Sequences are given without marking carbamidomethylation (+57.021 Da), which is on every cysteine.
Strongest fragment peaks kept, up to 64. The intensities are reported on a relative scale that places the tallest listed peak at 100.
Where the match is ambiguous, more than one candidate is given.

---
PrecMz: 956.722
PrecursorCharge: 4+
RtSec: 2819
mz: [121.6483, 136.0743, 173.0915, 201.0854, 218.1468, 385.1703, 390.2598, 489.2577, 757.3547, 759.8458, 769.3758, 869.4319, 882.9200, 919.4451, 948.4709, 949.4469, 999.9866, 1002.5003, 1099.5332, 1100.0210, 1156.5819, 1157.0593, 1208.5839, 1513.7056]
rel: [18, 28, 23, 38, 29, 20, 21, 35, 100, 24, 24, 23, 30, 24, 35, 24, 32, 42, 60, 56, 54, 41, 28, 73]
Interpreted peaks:
* 136.0743 = imm(Y)
* 173.0915 = a2
* 201.0854 = b2
* 218.1468 = y2
* 385.1703 = b4-18
* 757.3547 = y15^2
* 769.3758 = b14^2
* 869.4319 = y17-17^2
* 882.9200 = b16^2
* 1002.5003 = y10
* 1099.5332 = b20^2
* 1208.5839 = y34^3
* 1513.7056 = y15
Top hit: AETTASGYIQHHLQNLTFGQLPNGGWGFAHSAAE[Methyl]AK
Confidence: speculative, 30%

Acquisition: Digest: trypsin. Mass spectrometer Orbitrap Exploris 480, fragmentation HCD.